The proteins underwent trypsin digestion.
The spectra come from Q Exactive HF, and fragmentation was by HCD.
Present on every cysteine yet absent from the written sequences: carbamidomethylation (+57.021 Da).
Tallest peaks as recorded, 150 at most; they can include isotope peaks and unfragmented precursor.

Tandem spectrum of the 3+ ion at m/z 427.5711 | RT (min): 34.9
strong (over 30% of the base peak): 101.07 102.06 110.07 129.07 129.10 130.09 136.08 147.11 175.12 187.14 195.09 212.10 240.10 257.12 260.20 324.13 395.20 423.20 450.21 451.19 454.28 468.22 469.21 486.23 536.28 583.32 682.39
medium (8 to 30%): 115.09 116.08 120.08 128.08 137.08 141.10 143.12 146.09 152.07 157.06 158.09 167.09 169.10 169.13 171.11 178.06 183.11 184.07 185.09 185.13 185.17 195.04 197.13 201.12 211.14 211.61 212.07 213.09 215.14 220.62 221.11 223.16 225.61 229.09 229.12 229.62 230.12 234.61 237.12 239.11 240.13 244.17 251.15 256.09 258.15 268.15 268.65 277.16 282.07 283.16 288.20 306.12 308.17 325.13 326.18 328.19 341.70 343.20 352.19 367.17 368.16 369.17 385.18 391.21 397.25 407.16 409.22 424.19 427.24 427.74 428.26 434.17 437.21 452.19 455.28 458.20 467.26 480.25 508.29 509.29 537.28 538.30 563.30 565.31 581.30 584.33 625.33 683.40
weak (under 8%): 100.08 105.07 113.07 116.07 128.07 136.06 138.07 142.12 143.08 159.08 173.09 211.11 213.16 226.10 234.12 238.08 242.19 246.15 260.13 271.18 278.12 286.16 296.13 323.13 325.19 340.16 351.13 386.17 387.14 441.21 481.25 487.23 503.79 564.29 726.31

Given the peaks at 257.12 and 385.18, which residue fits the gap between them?
The two peaks differ by 128.06; this matches glutamine (Q), residue mass 128.06.

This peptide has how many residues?
11 residues in total.

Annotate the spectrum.
147.11 y1, 260.20 y2, 397.25 y3, 454.28 y4, 583.32 y5, 682.39 y6, 341.70 y6(2+), 257.12 b2, 385.18 b3, 486.23 b4, 129.10 y1-H2O, 130.09 y1-NH3, 242.19 y2-H2O, 565.31 y5-H2O, 283.16 y5-H2O(2+), 503.79 y9-H2O(2+), 239.11 b2-H2O, 240.10 b2-NH3, 367.17 b3-H2O, 368.16 b3-NH3, 468.22 b4-H2O, 469.21 b4-NH3, 581.30 b5-H2O, 101.07 a1, 306.12 internal EGH-H2O, 308.17 internal GHI, 324.13 internal EGH, 325.19 internal QTI-H2O, 343.20 internal QTI, 423.20 internal VEGH, 437.21 internal EGHI, 102.06 imm. E, 110.07 imm. H, 325.13 internal EGH isotope, 455.28 y4 isotope, 487.23 b4 isotope, 584.33 y5 isotope, 683.40 y6 isotope

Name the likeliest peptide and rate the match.
QQQTIVEGHIK, 99%